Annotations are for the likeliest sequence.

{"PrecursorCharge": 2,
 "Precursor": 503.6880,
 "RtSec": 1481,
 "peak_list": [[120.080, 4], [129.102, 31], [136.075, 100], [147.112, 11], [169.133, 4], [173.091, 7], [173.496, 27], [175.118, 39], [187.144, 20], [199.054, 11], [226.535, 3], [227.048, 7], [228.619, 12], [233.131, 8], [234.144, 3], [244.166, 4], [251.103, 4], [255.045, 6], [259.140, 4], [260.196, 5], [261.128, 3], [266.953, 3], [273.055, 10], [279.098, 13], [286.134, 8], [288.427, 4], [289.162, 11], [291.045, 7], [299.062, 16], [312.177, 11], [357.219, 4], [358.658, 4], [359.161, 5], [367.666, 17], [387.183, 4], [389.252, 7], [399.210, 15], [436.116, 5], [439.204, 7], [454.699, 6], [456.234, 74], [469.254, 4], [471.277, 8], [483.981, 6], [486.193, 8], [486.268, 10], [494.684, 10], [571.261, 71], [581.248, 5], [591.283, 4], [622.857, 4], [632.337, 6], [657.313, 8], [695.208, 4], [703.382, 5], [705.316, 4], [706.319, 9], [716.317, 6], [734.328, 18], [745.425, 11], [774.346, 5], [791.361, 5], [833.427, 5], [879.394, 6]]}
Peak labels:
175.12  y1 +R
312.18  y2 +H
399.21  y3 +S
456.23  y4 +G
228.62  y4(2+)
571.26  y5 +D
286.13  y5(2+)
734.33  y6 +Y
367.67  y6(2+)
273.06  b2 +C[Pyro-carbamidomethyl]E
436.12  b3 +Y
695.21  b6 +DGS
439.20  y4-17
716.32  y6-18
358.66  y6-18(2+)
255.05  b2-18
494.68  precursor-18(2+)
251.10  internal YD-28
279.10  internal YD
136.08  imm. Y
Proposed sequence: C[Pyro-carbamidomethyl]EYDGSHR (0.75)
Neutral mass: 1005.361 Da

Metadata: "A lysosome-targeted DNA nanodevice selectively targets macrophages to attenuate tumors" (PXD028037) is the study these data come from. Taxonomy: Mus musculus. Proteins were cut into peptides with trypsin. Peptides were fragmented with HCD and the spectra were recorded on Orbitrap Fusion Lumos.